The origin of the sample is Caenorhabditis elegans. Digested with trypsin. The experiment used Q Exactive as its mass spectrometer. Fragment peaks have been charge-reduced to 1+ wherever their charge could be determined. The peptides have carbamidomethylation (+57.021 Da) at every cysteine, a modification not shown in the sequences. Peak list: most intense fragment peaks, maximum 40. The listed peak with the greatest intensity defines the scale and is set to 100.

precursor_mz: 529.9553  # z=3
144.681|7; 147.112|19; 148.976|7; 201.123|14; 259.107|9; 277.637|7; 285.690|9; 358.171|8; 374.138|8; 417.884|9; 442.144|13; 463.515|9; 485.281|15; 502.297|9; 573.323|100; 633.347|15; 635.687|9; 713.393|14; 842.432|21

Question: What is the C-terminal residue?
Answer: Lysine, written K.

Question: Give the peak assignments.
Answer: 147.112 -> y1 +K, 502.297 -> y4 +NQL, 485.281 -> b4, 713.393 -> b6 +LD, 842.432 -> b7 +E

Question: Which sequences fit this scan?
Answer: IRQSLDELMNQLK (confidence 0.99)

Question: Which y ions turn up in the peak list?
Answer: y1 and y4.

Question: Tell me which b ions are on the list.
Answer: b4, b6 and b7.

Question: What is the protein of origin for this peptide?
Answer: Dynein heavy chain, cytoplasmic (dhc-1, Q19020), residues 1326 to 1338.